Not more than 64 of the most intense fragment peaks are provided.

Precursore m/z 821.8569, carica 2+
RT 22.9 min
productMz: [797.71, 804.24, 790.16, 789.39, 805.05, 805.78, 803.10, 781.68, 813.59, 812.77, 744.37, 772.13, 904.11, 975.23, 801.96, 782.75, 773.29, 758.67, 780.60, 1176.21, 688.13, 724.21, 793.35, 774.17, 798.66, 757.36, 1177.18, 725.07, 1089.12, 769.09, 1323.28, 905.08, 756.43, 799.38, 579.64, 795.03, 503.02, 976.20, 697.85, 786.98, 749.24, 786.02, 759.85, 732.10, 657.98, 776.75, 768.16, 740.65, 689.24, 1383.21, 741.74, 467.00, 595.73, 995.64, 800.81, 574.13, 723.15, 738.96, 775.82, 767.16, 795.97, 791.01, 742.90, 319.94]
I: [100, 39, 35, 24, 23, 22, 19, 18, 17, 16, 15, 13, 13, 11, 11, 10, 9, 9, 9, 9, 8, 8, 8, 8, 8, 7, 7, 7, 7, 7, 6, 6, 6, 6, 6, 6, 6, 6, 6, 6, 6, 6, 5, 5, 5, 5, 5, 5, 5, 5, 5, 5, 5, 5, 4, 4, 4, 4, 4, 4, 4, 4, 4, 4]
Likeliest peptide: M[Oxidation]TAM[Oxidation]SNATDNANELK (confidence 0.99)
Mods: oxidation on M1 and oxidation on M4 | Calculated mass: 1641.6974 Da | Explained intensity: 23% | Bond coverage: 9 of 14
Fragment matches: 803.10 [y7]; 813.59 [precursor-NH3++]; 812.77 [precursor-H2O++]; 904.11 [y8]; 975.23 [y9]; 1176.21 [y11]; 688.13 [y6]; 1177.18 [y11 13C]; 1323.28 [y12]; 905.08 [y8 13C]; 503.02 [y4]; 976.20 [y9 13C]; 786.02 [y7-NH3]; 689.24 [y6 13C]; 1383.21 [b13]; 467.00 [b4]; 574.13 [y5]; 738.96 [b7]; 319.94 [b3]

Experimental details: Protein digestion was performed with trypsin. Precursor fragmentation: CID. The fragment scans are low resolution (about ±0.5 m/z).